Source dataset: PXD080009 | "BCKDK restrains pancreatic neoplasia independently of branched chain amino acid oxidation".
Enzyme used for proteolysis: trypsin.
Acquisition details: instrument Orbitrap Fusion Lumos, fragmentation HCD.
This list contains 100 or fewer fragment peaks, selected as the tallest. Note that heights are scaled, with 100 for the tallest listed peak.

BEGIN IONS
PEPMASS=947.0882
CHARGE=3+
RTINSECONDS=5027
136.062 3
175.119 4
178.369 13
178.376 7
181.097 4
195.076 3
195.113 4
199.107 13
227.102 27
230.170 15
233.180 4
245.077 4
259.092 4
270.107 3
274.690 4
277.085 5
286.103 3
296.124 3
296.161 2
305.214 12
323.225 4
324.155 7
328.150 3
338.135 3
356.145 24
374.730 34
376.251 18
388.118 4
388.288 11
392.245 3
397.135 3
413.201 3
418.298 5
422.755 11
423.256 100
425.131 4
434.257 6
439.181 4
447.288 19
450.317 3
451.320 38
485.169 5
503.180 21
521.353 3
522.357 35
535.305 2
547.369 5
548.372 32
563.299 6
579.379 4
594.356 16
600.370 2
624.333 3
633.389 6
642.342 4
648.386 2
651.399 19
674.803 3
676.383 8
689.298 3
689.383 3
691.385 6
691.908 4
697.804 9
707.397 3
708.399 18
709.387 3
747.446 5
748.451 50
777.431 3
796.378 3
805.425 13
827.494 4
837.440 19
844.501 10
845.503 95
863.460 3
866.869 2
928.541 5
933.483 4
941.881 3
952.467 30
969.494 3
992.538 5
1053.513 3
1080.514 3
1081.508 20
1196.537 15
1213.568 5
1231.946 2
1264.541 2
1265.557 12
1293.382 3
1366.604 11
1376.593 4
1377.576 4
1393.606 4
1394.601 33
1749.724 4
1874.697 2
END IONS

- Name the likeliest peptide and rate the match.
  (tmtpro)-AAFNEDEDS(ph)EPEEM(ox)PPEAK(tmtpro)
Confidence in the match: 0.98

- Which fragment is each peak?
  195.11 int(PP)
199.11 int(EP-CO)
227.10 int(EP)
245.08 int(ED)
259.09 int(EE)
277.09 int(EM(ox))
305.21 intact tag
324.16 int(PPE)
338.14 int(EPE-H2O)
356.15 int(EPE)
374.73 y_4^2
376.25 b_1
423.26 y_5^2
447.29 b_2
451.32 y_1
503.18 int(PEEM(ox))
522.36 y_2
594.36 b_3
633.39 y_3-H2O
651.40 y_3
708.40 b_4
748.45 y_4
827.49 y_5-H2O
837.44 b_5
845.50 y_5
928.54 y_6-CH4SO
952.47 b_6
992.54 y_6
1053.51 a_7
1081.51 b_7
1196.54 b_8
1265.56 b_9-H3PO4
1394.60 b_10-H3PO4
1749.72 b_13-H3PO4

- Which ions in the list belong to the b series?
  b1, b2, b3, b4, b5, b6, b7 and b8.

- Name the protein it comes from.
  PEST proteolytic signal-containing nuclear protein (Pcnp, Q6P8I4), residues 111 to 129.

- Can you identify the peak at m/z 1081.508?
  m/z 1081.508, ion b_7, the first 7 residues (AAFNEDE), charge 1+.